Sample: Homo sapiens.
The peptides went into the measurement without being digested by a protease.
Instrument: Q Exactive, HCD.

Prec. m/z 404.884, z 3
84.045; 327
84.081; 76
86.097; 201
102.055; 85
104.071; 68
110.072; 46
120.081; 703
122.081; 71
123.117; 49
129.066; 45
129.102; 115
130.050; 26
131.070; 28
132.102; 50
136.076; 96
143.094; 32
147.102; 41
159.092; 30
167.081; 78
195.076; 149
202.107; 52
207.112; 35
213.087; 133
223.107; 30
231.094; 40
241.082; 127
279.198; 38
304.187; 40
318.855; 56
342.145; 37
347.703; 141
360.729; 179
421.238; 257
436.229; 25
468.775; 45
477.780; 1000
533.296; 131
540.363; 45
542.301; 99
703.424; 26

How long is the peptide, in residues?
9 amino acid residues.

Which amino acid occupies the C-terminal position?
Leucine or isoleucine (L/I).

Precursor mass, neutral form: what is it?
Applying (m/z − 1.00728) × 3 yields 1211.630 Da.

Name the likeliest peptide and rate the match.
{"EEFSYIRRL": "99%"}

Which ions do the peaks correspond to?
477.78 y7++, 120.08 Imm-F, 84.05 Imm-E-H2O, 86.10 Imm-L/I, 360.73 y5++, 533.30 y8-H2O++, 241.08 b2-H2O, 542.30 y8++, 136.08 Imm-Y, 102.06 a1, 318.86 y7+++, 132.10 y1, 540.36 y4-NH3, 468.78 y7-H2O++, 279.20 y4++, 703.42 y5-NH3